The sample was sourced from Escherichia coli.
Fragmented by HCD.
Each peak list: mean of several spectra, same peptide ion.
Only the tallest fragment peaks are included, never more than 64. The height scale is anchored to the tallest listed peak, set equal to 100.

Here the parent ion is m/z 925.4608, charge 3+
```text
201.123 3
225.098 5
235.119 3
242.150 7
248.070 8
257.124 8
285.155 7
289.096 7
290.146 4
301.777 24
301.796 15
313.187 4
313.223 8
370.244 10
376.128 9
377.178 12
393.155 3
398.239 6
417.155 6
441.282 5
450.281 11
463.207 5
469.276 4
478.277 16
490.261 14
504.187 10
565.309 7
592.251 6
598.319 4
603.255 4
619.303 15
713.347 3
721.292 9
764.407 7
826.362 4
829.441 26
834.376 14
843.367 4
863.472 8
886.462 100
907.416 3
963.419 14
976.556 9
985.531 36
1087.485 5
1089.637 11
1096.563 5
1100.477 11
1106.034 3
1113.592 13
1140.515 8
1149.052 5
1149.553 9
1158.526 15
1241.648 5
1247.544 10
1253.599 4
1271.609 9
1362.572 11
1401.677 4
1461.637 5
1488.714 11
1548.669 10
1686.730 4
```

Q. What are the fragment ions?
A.
b(16)-NH3(2+): 829.441
b(5): 478.277
y(7): 963.419
y(6): 834.376
y(8): 1100.477
a(5): 450.281
b(11): 1089.637
y(10): 1362.572
y(9): 1247.544
y(12): 1548.669
y(5): 721.292
b(10): 976.556
y(19)(2+) M+1: 1149.553
b(9): 863.472
b(6): 565.309
b(8): 764.407
y(4): 592.251
y(19)(2+): 1149.052
y(3): 463.207
y(11): 1461.637
y(13)(2+): 843.367

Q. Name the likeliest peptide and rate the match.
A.
#1 LGGLHSAQVLLHSVDFHEIEEC[Carbamidomethyl]QR - secure

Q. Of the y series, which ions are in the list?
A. y3, y4, y5, y6, y7, y8, y9, y10, y11, y12, y13 and y19.

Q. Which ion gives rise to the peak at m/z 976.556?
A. You are looking at b(10) at m/z 976.556, which corresponds to the first 10 residues (LGGLHSAQVL), charge 1+.

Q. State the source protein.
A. Broad specificity amino-acid racemase YgeA (ygeA, P03813), residues 30 to 53.

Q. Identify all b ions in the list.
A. b5, b6, b8, b9, b10 and b11.